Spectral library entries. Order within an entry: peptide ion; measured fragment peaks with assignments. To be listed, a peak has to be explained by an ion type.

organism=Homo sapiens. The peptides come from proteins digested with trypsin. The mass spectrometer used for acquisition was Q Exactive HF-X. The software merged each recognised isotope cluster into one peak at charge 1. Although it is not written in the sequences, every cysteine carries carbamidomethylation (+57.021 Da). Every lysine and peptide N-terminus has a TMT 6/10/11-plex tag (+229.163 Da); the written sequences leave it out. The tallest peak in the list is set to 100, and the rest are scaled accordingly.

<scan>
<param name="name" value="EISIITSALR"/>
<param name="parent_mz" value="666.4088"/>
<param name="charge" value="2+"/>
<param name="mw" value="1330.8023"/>
<msms>
<ion MZ="102.055" relInt="2" annotation="E immonium"/>
<ion MZ="112.087" relInt="2" annotation="R-NH3 immonium"/>
<ion MZ="158.092" relInt="4" annotation="y1-NH3+"/>
<ion MZ="175.119" relInt="26" annotation="y1+"/>
<ion MZ="230.170" relInt="42" annotation="cleaved tag"/>
<ion MZ="271.176" relInt="5" annotation="y2-NH3+"/>
<ion MZ="288.203" relInt="7" annotation="y2+"/>
<ion MZ="331.217" relInt="7" annotation="a1+"/>
<ion MZ="359.212" relInt="14" annotation="b1+"/>
<ion MZ="444.302" relInt="4" annotation="a2+"/>
<ion MZ="472.296" relInt="5" annotation="b2+"/>
<ion MZ="559.328" relInt="9" annotation="b3+"/>
<ion MZ="654.403" relInt="2" annotation="b4-H2O+"/>
<ion MZ="660.402" relInt="3" annotation="y6+"/>
<ion MZ="672.413" relInt="12" annotation="b4+"/>
<ion MZ="785.497" relInt="8" annotation="b5+"/>
<ion MZ="860.519" relInt="6" annotation="y8+"/>
<ion MZ="868.534" relInt="4" annotation="b6-H2O+"/>
<ion MZ="886.543" relInt="4" annotation="b6+"/>
<ion MZ="955.561" relInt="4" annotation="b7-H2O+"/>
<ion MZ="973.605" relInt="8" annotation="y9+"/>
<ion MZ="1026.600" relInt="2" annotation="b8-H2O+"/>
<ion MZ="1331.812" relInt="100" annotation="prec+"/>
</msms>
</scan>
Confidence: almost certain

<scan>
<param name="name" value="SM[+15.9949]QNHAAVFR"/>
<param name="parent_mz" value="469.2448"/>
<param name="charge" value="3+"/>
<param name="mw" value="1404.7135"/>
<msms>
<ion MZ="110.071" relInt="85" annotation="H immonium"/>
<ion MZ="112.087" relInt="11" annotation="R-NH3 immonium"/>
<ion MZ="120.081" relInt="9" annotation="F immonium"/>
<ion MZ="158.092" relInt="19" annotation="y1-NH3+"/>
<ion MZ="175.119" relInt="100" annotation="y1+"/>
<ion MZ="230.170" relInt="59" annotation="cleaved tag"/>
<ion MZ="305.160" relInt="15" annotation="y2-NH3+"/>
<ion MZ="317.202" relInt="10" annotation="b1+"/>
<ion MZ="400.240" relInt="7" annotation="b2-CH4SO+"/>
<ion MZ="421.255" relInt="6" annotation="y3+"/>
<ion MZ="492.292" relInt="38" annotation="y4+"/>
<ion MZ="528.299" relInt="13" annotation="b3-CH4SO+"/>
<ion MZ="563.330" relInt="43" annotation="y5+"/>
<ion MZ="642.341" relInt="23" annotation="b4-CH4SO+"/>
<ion MZ="700.389" relInt="14" annotation="y6+"/>
<ion MZ="815.402" relInt="7" annotation="a5+"/>
<ion MZ="843.397" relInt="6" annotation="b5+"/>
</msms>
</scan>
Confidence: almost certain

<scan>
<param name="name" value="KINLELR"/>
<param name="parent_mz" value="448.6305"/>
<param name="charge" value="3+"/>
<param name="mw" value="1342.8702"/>
<msms>
<ion MZ="102.055" relInt="4" annotation="E immonium"/>
<ion MZ="112.087" relInt="6" annotation="R-NH3 immonium"/>
<ion MZ="158.092" relInt="8" annotation="y1-NH3+"/>
<ion MZ="175.119" relInt="36" annotation="y1+"/>
<ion MZ="230.170" relInt="27" annotation="cleaved tag"/>
<ion MZ="271.176" relInt="4" annotation="y2-NH3+"/>
<ion MZ="288.203" relInt="44" annotation="y2+"/>
<ion MZ="417.247" relInt="2" annotation="y3+"/>
<ion MZ="559.433" relInt="10" annotation="a1+"/>
<ion MZ="587.428" relInt="7" annotation="b1+"/>
<ion MZ="644.373" relInt="3" annotation="y5+"/>
<ion MZ="700.511" relInt="4" annotation="b2+"/>
<ion MZ="757.457" relInt="6" annotation="y6+"/>
<ion MZ="814.555" relInt="31" annotation="b3+"/>
<ion MZ="899.644" relInt="18" annotation="a4+"/>
<ion MZ="927.640" relInt="15" annotation="b4+"/>
<ion MZ="1028.686" relInt="18" annotation="a5+"/>
<ion MZ="1039.656" relInt="2" annotation="b5-NH3+"/>
<ion MZ="1056.681" relInt="44" annotation="b5+"/>
<ion MZ="1343.877" relInt="100" annotation="prec+"/>
</msms>
</scan>
Confidence: almost certain